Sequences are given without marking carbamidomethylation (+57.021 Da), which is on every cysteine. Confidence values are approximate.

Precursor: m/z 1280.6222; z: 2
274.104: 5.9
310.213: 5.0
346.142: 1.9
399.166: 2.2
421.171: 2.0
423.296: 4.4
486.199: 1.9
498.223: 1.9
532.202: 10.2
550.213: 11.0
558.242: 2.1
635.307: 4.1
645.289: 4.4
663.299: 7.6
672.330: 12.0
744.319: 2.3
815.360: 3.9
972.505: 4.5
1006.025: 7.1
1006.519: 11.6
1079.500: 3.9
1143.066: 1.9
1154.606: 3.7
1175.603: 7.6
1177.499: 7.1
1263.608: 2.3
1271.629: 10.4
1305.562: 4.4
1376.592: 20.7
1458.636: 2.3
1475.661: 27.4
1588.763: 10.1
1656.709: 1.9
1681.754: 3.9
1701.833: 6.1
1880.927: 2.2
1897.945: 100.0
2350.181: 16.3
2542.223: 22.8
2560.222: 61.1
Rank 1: EFSADIPVLIVAQN[Ammonia-loss]GHAAWCNHK
Assignment confidence: 0.60
Not ruled out: EFSADIPVLIVAQ[Ammonia-loss]NGHAAWCNHK (confidence 0.10); something else (confidence 0.30)
Fragment ions, assuming the first: 1897.945 y17 | 1475.661 y13 | 1376.592 y12 | 1006.519 y18++ isotope | 550.213 b5 | 1271.629 prec-H2O++ | 532.202 b5-H2O | 1588.763 y14 | 663.299 b6 | 1177.499 y10 | 1006.025 y18++ | 1701.833 y15 | 274.104 internal SAD | 310.213 internal IPV | 972.505 b9 | 423.296 internal IPVL | 645.289 b6-H2O | 1305.562 y11 | 635.307 a6 | 815.360 y6 | 1458.636 y13-NH3 | 744.319 y5 | 1880.927 y17-NH3 | 558.242 y4 | 421.171 internal FSAD | 346.142 b3-H2O

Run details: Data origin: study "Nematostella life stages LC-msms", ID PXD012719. Sample species: Nematostella vectensis. Digestion was done with trypsin. MS used: Q Exactive. Fragment peaks have been charge-reduced to 1+ wherever their charge could be determined.